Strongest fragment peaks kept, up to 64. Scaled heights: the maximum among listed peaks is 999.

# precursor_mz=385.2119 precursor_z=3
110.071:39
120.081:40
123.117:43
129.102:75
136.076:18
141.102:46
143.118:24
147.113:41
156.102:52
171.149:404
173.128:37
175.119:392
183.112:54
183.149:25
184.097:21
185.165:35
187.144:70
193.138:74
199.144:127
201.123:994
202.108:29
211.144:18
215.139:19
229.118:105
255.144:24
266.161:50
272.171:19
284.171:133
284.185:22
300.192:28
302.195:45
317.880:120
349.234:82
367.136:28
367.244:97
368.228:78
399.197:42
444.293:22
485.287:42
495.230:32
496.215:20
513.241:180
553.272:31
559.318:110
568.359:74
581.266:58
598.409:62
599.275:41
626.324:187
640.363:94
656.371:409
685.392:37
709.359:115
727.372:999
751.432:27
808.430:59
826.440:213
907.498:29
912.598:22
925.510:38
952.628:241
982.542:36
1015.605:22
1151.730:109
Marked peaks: 147.11 y1, 284.17 y2, 399.20 y3, 513.24 y4, 626.32 y5, 727.37 y6, 826.44 y7, 925.51 y8, 229.12 b2, 129.10 y1-H2O, 266.16 y2-H2O, 495.23 y4-H2O, 496.22 y4-NH3, 709.36 y6-H2O, 808.43 y7-H2O, 907.50 y8-H2O, 201.12 a2, 300.19 a3, 171.15 internal-VV-CO, 187.14 internal-TI-CO, 199.14 internal-VV, 215.14 internal-TI, 367.14 internal-NDH, 110.07 imm(H)
Suggested sequence: DIVVTINDHK (prob. 99%)
Precursor mass error: -0.0 ppm
Matched intensity: 59%
Bonds covered: 8 of 9
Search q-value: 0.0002

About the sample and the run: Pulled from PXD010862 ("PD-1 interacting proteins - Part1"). Organism(s): Mus musculus. Short-term expanded CD4+ T cells were lysed in n-dodecyl-β-maltoside buffer. Affinity purification was on Strep-Tactin beads with D-biotin elution, then tryptic digestion. Analysis was on an Orbitrap Fusion Lumos using DDA HCD for the spectral library and SWATH-MS for quantification. Recorded for this sample: material: CD4+ effector T cells; extract: Strep-Tactin affinity purification of PD-1 complexes. Proteolysis was carried out with trypsin. The experiment used Orbitrap Fusion Lumos as its mass spectrometer. The peak lists were processed by MaxQuant, which moves fragments of known charge to their 1+ m/z.